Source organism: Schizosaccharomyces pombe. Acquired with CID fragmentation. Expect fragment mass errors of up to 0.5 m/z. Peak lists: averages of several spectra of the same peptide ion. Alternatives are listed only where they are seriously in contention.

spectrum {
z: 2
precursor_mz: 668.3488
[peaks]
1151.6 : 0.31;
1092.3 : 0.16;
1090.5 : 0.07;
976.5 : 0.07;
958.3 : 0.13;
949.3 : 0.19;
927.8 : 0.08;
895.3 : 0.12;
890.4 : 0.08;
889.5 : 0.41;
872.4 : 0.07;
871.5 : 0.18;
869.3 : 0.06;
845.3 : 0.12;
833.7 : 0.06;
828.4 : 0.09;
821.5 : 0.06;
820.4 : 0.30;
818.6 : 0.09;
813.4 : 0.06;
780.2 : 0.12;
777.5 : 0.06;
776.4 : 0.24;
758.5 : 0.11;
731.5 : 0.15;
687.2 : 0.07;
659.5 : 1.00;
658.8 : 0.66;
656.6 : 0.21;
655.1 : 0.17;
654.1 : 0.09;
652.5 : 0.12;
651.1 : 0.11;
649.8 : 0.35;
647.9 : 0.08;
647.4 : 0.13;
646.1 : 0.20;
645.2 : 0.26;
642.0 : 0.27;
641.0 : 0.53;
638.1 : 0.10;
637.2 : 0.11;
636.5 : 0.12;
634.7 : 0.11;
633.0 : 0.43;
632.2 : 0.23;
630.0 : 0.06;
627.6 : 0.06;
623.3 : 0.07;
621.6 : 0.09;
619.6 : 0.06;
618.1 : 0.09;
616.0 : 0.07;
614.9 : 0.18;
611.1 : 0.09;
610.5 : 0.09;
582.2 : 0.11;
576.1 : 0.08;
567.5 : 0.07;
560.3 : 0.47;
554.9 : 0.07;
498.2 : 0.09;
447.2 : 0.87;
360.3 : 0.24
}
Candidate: IASDEFLLSNAR 0.99
Molecular formula: C58H94N16O20 | Monoisotopic mass: 1334.6830 Da | Backbone bonds with an ion: 6 of 11 | From protein: Putative pyridoxal kinase C18.10 (SPCC18.10, O74860) | Taxon: Schizosaccharomyces pombe
Fragment matches:
m/z 360.3: y(3)
m/z 447.2: y(4)
m/z 498.2: b(5)-18
m/z 560.3: y(5)
m/z 645.2: b(6)-18
m/z 659.5: precursor-18^2
m/z 776.4: b(7)
m/z 777.5: b(7)+i
m/z 820.4: y(7)
m/z 821.5: y(7)+i
m/z 871.5: b(8)-18
m/z 872.4: b(8)-18+i
m/z 889.5: b(8)
m/z 890.4: b(8)+i
m/z 976.5: b(9)
m/z 1090.5: b(10)
m/z 1151.6: y(10)